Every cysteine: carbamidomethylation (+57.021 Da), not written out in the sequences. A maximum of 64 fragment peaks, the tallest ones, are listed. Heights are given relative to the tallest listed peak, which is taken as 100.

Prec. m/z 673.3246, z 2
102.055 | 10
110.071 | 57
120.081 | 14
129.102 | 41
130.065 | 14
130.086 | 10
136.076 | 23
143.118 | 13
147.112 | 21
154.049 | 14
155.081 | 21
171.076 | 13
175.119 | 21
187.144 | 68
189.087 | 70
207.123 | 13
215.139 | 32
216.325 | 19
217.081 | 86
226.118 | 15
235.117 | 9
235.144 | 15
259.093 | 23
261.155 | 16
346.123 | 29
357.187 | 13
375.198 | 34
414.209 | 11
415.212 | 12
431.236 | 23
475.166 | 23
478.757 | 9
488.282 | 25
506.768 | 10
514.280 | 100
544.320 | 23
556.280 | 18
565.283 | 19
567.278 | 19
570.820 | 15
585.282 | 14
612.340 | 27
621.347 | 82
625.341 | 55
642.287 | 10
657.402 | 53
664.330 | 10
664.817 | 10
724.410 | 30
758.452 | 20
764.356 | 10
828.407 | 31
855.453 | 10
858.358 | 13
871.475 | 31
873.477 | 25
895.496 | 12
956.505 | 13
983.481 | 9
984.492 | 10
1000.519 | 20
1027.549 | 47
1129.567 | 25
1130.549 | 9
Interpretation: SEEEFVHINNK
Estimated probability: 0.99
Not ruled out: nothing close
Modifications: none
Chemical formula: C58H88N16O21
Calculated monoisotopic mass: 1344.6310 Da
Mass error: +2.7 ppm
Share of listed intensity explained: 41%
Cleavages seen: 9 of 10
Source protein: Lysine--tRNA ligase (Kars1, Q99MN1)
Protein positions: 163-173
Species: Mus musculus
Precursor neutral mass: 1344.635 Da
Stretches of unproven order: S1-E2
Labelled peaks: 102.055 [imm E], 110.071 [imm H], 120.081 [imm F], 129.102 [y1-H2O], 130.086 [y1-NH3], 147.112 [y1], 189.087 [a2], 217.081 [b2], 261.155 [y2], 346.123 [b3], 357.187 [y3-H2O], 375.198 [y3], 475.166 [b4], 488.282 [y4], 556.280 [y9-H2O²⁺], 565.283 [y9²⁺], 625.341 [y5], 724.410 [y6], 858.358 [b7], 871.475 [y7], 1000.519 [y8], 1129.567 [y9]

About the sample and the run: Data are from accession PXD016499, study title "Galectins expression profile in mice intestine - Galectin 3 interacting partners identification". Biological source: Mus musculus. Proteins were digested with trypsin. The method of fragmentation was HCD.